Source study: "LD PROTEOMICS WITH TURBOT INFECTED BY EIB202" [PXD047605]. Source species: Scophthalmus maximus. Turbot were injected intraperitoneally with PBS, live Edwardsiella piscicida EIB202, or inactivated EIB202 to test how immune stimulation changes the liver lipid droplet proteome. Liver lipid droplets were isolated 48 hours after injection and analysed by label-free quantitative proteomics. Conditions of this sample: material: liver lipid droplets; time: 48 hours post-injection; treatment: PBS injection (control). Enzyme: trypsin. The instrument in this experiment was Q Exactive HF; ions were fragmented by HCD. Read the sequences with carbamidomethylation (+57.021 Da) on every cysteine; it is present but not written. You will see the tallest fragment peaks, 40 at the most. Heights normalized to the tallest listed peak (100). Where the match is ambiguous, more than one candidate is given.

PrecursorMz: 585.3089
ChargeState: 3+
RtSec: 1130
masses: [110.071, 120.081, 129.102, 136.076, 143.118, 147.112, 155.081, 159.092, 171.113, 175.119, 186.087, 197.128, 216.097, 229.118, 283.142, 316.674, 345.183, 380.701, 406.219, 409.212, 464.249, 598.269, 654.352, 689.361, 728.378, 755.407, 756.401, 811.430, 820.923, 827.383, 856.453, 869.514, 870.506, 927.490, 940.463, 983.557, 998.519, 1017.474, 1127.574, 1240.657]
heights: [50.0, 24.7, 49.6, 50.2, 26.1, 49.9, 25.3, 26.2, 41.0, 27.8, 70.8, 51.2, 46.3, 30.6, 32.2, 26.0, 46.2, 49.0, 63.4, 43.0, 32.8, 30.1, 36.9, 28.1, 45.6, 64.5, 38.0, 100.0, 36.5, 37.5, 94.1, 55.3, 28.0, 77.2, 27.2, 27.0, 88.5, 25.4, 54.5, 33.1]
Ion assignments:
* 147.112 = y(1)
* 654.352 = y(5)
* 755.407 = y(6)
* 856.453 = y(7)
* 927.490 = y(8)
* 464.249 = y(8)(2+)
* 998.519 = y(9)
* 1127.574 = y(10)
* 1240.657 = y(11)
* 728.378 = y(13)(2+)
* 820.923 = y(15)(2+)
* 171.113 = b(2)
* 756.401 = b(7)
* 129.102 = y(1)-H2O
* 143.118 = a(2)
* 186.087 = int GQ
* 216.097 = int QS
* 110.071 = H immonium
Proposed sequence: LGQSQLEAATTQEHLK (prob. 0.99)
Modified residues: none
Molecular formula: C74H124N22O27
Precursor mass error: +2.4 ppm
Explained intensity: 52%
Backbone bonds with an ion: 11 of 15
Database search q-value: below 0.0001
Precursor neutral mass: 1752.905 Da